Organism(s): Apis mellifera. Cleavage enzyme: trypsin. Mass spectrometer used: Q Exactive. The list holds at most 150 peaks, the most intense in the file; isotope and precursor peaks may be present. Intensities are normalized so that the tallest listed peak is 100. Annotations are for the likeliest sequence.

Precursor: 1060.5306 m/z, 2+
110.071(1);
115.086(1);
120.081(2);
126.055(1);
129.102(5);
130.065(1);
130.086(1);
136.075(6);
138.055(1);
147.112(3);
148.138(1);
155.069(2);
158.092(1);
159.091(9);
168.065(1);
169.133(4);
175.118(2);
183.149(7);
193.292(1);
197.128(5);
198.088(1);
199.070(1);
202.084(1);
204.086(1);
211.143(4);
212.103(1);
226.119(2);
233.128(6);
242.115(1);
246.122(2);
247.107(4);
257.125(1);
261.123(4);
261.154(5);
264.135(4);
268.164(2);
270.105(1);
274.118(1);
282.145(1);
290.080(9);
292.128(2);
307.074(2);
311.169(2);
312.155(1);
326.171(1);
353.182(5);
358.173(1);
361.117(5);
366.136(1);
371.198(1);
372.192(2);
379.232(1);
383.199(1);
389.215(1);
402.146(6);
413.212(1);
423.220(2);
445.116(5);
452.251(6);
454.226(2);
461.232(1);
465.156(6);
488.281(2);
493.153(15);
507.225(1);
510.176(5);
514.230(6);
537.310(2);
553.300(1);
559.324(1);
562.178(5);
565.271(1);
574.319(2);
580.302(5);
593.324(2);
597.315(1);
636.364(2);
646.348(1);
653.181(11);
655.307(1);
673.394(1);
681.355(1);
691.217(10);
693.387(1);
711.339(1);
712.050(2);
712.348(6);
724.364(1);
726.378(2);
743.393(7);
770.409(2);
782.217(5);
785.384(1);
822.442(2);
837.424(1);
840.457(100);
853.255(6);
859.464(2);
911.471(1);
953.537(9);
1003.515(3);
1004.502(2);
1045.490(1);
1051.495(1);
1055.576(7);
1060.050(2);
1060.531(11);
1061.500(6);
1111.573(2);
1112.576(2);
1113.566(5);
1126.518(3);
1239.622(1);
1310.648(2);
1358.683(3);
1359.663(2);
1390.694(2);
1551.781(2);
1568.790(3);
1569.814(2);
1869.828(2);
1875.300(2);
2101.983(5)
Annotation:
- 147.11: y1 +K
- 261.15: y2 +N
- 461.23: y4 +AE
- 574.32: y5 +L
- 673.39: y6 +V
- 859.46: y7 +W
- 1055.58: y9 +PV
- 1358.68: y12 +GMD
- 1568.79: y14 +PL
- 292.13: b2 +QY
- 129.10: y1-H2O
- 130.09: y1-NH3
- 372.19: y3-H2O
- 1551.78: y14-NH3
- 274.12: b2-H2O
- 264.14: a2
- 1060.53: prec++
- 136.08: immonium Y
- 159.09: immonium W
Peptide: QYPYPLGMDPVWVLAENK, probability 0.90
Mods: none
Mass error: +0.8 ppm
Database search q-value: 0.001
Taxon: Apis mellifera
Neutral mass: 2119.047 Da